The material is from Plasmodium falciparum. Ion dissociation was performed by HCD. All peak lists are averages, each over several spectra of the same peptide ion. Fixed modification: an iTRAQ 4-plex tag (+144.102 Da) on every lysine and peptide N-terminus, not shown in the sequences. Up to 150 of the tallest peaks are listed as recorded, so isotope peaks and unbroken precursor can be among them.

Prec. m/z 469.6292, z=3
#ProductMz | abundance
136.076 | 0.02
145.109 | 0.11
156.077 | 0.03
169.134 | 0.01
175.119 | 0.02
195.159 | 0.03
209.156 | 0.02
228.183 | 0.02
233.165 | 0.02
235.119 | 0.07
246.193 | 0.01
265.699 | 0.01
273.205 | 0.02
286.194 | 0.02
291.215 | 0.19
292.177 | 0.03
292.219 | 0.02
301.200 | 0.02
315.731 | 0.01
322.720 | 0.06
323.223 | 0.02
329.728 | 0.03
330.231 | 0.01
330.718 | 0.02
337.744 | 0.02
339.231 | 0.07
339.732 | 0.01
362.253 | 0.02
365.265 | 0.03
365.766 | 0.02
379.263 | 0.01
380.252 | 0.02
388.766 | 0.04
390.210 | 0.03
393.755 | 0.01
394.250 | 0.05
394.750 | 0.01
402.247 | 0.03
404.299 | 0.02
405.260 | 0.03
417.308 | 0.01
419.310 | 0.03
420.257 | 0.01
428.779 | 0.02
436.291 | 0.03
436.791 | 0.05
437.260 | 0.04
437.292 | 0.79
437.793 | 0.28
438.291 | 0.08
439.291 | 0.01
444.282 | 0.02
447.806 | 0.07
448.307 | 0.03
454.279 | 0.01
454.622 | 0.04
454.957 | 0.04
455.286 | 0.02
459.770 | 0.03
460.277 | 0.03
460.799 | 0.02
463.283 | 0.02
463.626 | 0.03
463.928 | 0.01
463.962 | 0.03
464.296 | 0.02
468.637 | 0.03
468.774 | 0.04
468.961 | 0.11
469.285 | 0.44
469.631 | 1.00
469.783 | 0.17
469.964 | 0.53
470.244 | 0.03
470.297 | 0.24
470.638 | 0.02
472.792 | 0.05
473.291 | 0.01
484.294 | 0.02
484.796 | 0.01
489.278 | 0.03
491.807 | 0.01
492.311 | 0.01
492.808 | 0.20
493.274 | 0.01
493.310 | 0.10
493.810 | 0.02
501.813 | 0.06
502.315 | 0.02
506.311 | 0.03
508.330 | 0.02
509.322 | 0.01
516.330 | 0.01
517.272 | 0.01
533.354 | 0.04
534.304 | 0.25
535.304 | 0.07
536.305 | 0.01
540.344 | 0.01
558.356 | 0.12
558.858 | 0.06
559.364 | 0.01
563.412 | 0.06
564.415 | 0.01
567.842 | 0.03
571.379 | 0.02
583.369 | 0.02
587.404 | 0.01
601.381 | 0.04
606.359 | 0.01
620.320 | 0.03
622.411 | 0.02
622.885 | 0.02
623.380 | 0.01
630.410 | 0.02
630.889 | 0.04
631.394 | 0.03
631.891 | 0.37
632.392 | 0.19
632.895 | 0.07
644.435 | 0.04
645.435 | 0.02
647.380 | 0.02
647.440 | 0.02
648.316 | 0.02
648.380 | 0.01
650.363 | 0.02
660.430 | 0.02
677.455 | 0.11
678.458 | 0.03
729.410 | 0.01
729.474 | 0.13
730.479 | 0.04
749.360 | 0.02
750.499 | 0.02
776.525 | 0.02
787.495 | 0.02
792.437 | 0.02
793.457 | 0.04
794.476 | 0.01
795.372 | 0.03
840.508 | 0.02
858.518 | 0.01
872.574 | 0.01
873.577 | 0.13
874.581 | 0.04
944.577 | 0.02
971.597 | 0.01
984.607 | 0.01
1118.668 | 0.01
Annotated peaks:
y1 +K	291.22
y2 +K	563.41
y3 +N	677.46
y3(2+)	339.23
y4 +V	776.53
y4(2+)	388.77
y5 +P	873.58
y5(2+)	437.29
y6(2+) +E	501.81
y7(2+) +L	558.36
b1 +F	292.18
b2 +L	405.26
b3 +E	534.30
y1-H2O	273.21
y3-NH3	660.43
y3-NH3(2+)	330.72
y4-NH3(2+)	380.25
y5-NH3(2+)	428.78
y6-H2O	984.61
y6-H2O(2+)	492.81
a3	506.31
precursor-H2O(3+)	463.63
precursor(3+)	469.63
internal PVNK	583.37
tag ion	145.11
y1 M+1	292.22
y3(2+) M+1	339.73
y5(2+) M+1	437.79
y5(2+) M+2	438.29
precursor-H2O(3+) M+1	463.96
precursor-H2O(3+) M+2	464.30
precursor(3+) M+1	469.96
precursor(3+) M+2	470.30
precursor(3+) M+3	470.64
y6-H2O(2+) M+1	493.31
y6-H2O(2+) M+2	493.81
y6(2+) M+1	502.32
b3 M+1	535.30
b3 M+2	536.31
y7(2+) M+1	558.86
y7(2+) M+2	559.36
y2 M+1	564.42
y3 M+1	678.46
y5 M+1	874.58
Leading candidate: FLEPVNKK (prob. 99%)
Intensity explained: 57%